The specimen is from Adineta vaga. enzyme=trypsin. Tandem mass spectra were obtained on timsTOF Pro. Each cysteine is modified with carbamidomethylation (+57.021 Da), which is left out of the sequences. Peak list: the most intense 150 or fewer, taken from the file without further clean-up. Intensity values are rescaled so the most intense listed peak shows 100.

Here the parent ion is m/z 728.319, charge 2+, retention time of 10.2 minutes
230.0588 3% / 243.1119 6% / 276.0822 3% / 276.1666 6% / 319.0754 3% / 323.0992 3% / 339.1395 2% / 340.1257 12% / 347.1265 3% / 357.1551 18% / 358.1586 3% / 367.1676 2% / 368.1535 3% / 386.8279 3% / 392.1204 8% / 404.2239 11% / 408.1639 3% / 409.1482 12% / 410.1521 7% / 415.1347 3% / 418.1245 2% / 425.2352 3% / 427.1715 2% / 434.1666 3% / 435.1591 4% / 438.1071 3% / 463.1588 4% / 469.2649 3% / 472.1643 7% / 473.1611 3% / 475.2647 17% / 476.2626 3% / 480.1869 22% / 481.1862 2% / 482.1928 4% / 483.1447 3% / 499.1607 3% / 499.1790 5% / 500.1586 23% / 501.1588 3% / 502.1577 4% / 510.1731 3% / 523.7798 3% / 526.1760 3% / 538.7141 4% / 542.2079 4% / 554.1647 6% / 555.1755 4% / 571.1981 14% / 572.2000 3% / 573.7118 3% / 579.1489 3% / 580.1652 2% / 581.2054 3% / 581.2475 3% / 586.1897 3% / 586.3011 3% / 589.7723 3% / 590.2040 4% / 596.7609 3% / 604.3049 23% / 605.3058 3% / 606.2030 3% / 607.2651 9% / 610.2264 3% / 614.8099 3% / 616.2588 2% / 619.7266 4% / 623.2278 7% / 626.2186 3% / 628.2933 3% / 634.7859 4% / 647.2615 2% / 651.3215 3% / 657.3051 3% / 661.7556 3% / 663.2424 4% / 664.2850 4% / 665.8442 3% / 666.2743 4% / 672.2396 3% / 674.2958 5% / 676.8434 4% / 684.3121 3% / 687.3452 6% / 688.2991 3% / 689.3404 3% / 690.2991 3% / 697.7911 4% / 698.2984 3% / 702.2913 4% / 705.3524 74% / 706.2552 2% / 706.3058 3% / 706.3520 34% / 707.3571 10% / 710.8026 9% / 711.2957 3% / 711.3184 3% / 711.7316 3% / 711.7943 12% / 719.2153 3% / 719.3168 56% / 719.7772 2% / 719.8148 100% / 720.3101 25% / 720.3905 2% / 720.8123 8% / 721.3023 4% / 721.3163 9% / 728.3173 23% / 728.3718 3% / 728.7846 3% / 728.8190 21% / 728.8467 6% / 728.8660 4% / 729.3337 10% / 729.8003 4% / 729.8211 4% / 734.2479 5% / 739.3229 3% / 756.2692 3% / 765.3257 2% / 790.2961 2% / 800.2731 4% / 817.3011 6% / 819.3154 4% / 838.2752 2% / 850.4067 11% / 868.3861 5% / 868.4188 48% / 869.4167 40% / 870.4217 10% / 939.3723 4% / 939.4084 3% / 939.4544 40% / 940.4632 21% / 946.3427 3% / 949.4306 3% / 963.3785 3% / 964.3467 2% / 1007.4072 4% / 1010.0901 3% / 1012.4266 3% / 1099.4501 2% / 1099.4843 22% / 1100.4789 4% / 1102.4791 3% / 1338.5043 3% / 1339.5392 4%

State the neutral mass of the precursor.
From (m/z − 1.00728) × 2 we get 1454.623 Da.

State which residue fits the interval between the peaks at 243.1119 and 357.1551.
gap=114.0432; residue=asparagine (N); residue mass=114.0429

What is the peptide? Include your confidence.
QNNCAYTEAQTR 99%

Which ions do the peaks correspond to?
276.1666 y2 | 404.2239 y3 | 475.2647 y4 | 604.3049 y5 | 705.3524 y6 | 868.4188 y7 | 939.4544 y8 | 1099.4843 y9 | 607.2651 y10 2+ | 664.2850 y11 2+ | 243.1119 b2 | 357.1551 b3 | 586.3011 y5-H2O | 687.3452 y6-H2O | 850.4067 y7-H2O | 339.1395 b3-H2O | 340.1257 b3-NH3 | 499.1790 b4-H2O | 500.1586 b4-NH3 | 571.1981 b5-NH3 | 734.2479 b6-NH3 | 963.3785 b8-H2O | 964.3467 b8-NH3 | 719.3168 prec-H2O 2+ | 719.8148 prec-NH3 2+ | 728.3173 prec 2+ | 358.1586 b3 13C | 501.1588 b4-NH3 13C | 572.2000 b5-NH3 13C | 605.3058 y5 13C | 706.3520 y6 13C | 707.3571 y6 13C2 | 720.3101 prec-NH3 2+ 13C | 720.8123 prec-NH3 2+ 13C2 | 721.3163 prec-NH3 2+ 13C3 | 728.8190 prec 2+ 13C | 869.4167 y7 13C | 870.4217 y7 13C2 | 940.4632 y8 13C | 1100.4789 y9 13C

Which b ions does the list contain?
b2 and b3.